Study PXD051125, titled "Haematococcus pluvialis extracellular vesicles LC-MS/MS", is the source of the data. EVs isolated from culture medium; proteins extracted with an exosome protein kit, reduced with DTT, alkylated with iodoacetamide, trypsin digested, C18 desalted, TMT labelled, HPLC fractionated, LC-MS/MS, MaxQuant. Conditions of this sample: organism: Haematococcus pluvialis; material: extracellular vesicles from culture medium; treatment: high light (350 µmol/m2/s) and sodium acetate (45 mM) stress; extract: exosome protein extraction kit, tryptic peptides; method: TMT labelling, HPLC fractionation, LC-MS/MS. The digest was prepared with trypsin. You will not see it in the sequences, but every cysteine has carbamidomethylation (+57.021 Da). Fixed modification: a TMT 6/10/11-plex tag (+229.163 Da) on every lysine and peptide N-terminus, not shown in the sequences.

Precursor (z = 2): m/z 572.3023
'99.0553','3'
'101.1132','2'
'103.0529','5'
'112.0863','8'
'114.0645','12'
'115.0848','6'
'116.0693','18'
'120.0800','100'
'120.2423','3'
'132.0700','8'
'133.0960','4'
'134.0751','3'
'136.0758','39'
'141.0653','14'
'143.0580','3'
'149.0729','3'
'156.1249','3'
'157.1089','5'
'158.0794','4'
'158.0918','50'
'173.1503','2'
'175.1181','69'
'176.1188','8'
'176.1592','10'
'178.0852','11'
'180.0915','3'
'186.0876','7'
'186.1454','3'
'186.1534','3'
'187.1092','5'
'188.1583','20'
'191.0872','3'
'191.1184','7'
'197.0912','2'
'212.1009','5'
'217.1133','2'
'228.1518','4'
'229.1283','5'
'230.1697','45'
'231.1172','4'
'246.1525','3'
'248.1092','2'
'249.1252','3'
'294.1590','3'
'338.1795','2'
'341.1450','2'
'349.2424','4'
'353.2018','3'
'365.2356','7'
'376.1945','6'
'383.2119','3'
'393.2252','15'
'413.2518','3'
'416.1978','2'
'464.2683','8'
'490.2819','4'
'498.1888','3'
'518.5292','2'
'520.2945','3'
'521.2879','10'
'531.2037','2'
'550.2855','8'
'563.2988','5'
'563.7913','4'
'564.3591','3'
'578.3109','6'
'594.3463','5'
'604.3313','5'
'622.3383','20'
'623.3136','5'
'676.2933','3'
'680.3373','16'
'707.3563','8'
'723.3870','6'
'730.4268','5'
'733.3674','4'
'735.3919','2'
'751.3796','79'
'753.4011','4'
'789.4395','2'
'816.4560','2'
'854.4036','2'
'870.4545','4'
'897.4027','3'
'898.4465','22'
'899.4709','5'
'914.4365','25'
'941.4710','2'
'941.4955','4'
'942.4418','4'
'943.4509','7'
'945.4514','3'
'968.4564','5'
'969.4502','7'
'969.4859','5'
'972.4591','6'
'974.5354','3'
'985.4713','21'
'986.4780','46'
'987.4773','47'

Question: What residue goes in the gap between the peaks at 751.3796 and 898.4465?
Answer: Between the peaks lies a gap of 147.0669, matching phenylalanine (F), for which the residue mass is 147.0684.

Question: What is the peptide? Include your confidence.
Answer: YAGTEFAR - high, 99%

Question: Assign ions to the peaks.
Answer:
120.0800 → Imm-F
751.3796 → b5
175.1181 → y1
158.0918 → y1-NH3
230.1697 → tag ion
136.0758 → Imm-Y
898.4465 → b6
622.3383 → b4
680.3373 → y6
393.2252 → y3
521.2879 → b3
112.0863 → Imm-R-NH3
464.2683 → b2
365.2356 → a1
723.3870 → a5
376.1945 → y7^2
594.3463 → a4
229.1283 → y2-NH3
623.3136 → y5
563.2988 → p-H2O^2
969.4859 → b7
604.3313 → b4-H2O
157.1089 → y1-H2O
941.4955 → a7
870.4545 → a6
563.7913 → p-NH3^2
733.3674 → b5-H2O
246.1525 → y2

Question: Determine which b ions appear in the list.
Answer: b2, b3, b4, b5, b6 and b7.

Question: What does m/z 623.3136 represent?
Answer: The peak at m/z 623.3136 comes from y5, that is, the last 5 residues (TEFAR), charge 1+.

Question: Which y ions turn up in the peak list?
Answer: y1, y2, y3, y5, y6 and y7.

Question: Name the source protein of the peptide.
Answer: PII signaling protein (GLB1, A0A1C9HJ08, Haematococcus lacustris), residues 119 to 126.